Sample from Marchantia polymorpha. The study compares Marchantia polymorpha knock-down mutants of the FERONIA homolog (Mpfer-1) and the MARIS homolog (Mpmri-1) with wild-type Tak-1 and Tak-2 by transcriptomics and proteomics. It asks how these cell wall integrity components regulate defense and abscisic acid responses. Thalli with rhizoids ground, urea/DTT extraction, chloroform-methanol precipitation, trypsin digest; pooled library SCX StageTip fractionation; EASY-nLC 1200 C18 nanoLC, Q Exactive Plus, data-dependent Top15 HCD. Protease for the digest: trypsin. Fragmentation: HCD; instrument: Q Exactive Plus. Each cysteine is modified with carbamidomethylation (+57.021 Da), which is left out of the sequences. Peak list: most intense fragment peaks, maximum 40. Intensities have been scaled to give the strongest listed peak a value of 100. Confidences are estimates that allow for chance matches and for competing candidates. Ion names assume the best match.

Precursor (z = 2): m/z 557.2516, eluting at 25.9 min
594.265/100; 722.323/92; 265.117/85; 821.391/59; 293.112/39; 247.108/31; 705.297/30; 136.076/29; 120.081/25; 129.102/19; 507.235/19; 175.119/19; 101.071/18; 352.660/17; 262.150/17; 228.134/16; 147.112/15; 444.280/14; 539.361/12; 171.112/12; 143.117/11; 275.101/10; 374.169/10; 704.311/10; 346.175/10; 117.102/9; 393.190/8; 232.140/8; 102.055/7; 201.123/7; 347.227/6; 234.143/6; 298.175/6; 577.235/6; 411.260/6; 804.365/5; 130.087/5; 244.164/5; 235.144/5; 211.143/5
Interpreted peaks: 175.119: y1 | 262.150: y2 | 393.190: y3 | 507.235: y4 | 594.265: y5 | 722.323: y6 | 821.391: y7 | 293.112: b2 | 577.235: y5-17 | 704.311: y6-18 | 705.297: y6-17 | 352.660: y6-18^2 | 804.365: y7-17 | 275.101: b2-18 | 374.169: b3-18 | 102.055: a1 | 265.117: a2 | 228.134: internal VQ | 101.071: imm Q | 136.076: imm Y
Possible sequences:
- EYVQSNMSR (prob. 99%)
Matched intensity: 73%; Backbone bonds with an ion: 7 of 8; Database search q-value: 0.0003; Stretches of unproven order: E1-Y2